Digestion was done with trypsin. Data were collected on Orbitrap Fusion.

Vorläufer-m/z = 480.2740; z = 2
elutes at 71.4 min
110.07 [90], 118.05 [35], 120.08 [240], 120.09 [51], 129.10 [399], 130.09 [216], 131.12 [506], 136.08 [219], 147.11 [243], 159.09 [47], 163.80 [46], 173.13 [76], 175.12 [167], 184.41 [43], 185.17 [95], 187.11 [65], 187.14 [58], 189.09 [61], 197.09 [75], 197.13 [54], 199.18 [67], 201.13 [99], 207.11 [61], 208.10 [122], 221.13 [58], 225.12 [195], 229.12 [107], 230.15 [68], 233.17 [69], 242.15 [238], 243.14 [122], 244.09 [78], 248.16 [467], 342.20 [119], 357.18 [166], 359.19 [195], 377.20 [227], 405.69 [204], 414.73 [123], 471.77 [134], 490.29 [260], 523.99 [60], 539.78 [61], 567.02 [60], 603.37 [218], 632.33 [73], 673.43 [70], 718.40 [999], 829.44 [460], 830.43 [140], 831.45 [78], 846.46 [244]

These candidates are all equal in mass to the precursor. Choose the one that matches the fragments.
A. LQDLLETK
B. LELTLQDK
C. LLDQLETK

A, which is LQDLLETK.

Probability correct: 0.99
Peak annotations:
mz,ion
147.11,y1
248.16,y2
377.20,y3
490.29,y4
603.37,y5
718.40,y6
846.46,y7
242.15,b2
357.18,b3
129.10,y1-H2O
130.09,y1-NH3
230.15,y2-H2O
359.19,y3-H2O
829.44,y7-NH3
414.73,y7-H2O++
225.12,b2-NH3
201.13,internal DL-CO
229.12,internal DL
243.14,internal LE
244.09,internal QD
342.20,internal DLL